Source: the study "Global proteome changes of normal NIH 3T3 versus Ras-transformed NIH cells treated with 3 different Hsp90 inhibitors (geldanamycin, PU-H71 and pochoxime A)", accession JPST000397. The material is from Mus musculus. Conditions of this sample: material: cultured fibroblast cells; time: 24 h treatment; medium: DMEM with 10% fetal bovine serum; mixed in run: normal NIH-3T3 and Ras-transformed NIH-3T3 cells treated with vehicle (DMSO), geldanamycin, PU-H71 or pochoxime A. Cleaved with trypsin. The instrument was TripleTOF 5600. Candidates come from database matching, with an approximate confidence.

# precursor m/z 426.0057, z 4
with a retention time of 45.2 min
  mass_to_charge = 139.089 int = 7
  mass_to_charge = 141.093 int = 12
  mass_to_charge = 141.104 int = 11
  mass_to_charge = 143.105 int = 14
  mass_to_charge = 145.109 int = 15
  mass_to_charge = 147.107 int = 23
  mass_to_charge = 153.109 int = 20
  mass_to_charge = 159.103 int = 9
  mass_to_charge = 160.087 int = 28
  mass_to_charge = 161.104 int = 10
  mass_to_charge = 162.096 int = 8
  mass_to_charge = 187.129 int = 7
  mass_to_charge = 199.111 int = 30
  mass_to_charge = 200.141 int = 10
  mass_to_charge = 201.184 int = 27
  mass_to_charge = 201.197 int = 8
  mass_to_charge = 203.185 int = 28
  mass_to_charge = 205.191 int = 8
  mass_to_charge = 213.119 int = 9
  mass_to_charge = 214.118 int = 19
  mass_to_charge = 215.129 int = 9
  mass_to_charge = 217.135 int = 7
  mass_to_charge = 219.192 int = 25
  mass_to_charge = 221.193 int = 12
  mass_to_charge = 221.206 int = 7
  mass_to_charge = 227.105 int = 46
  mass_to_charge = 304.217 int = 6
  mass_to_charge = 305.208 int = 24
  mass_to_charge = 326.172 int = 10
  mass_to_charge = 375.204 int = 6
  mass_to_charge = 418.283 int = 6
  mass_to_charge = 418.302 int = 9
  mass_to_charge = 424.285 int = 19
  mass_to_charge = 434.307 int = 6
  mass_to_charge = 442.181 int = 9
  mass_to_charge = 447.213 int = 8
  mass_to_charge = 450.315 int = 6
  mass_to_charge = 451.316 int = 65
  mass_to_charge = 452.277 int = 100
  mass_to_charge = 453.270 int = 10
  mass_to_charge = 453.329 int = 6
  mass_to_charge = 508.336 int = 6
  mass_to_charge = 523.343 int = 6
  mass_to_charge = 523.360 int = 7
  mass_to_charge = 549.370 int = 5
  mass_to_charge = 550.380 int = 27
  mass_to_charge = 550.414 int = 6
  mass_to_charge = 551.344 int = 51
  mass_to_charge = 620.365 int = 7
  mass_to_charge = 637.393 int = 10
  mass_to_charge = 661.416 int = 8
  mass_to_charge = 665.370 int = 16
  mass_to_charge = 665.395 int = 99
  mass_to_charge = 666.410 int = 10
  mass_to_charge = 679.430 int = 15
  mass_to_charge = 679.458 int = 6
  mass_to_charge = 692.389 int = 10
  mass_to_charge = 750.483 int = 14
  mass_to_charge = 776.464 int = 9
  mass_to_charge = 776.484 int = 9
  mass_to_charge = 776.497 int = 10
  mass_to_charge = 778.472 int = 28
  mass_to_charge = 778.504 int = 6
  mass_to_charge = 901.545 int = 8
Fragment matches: 451.316: y1 +K[iTRAQ8plex], 550.380: y2 +V, 679.430: y3 +E, 776.484: y4 +P, 452.277: b1 +[iTRAQ8plex]-F, 551.344: b2 +V, 665.395: b3 +N, 778.472: b4 +L, 661.416: y3-H2O, 453.270: y5-H2O^2+, 424.285: a1, 523.360: a2, 637.393: a3, 214.118: internal VN, 305.208: tag ion
Putative IDs:
1. [iTRAQ8plex]-FVNLFPEVK[iTRAQ8plex] - 0.90
Modified residues: an iTRAQ 8-plex tag on the N-terminus and an iTRAQ 8-plex tag on K9 | Formula: C68[13C]14H129N17[15N]2O19 | Calculated monoisotopic mass: 1700.0123 Da | Mass error: -10.9 ppm | Matched intensity: 46% | Cleavages seen: 8 of 8 | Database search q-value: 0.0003 | Protein: AP-2 complex subunit alpha-2 (Ap2a2, P17427) | Position in protein: 547-555 | Species: Mus musculus | Stretches of unproven order: none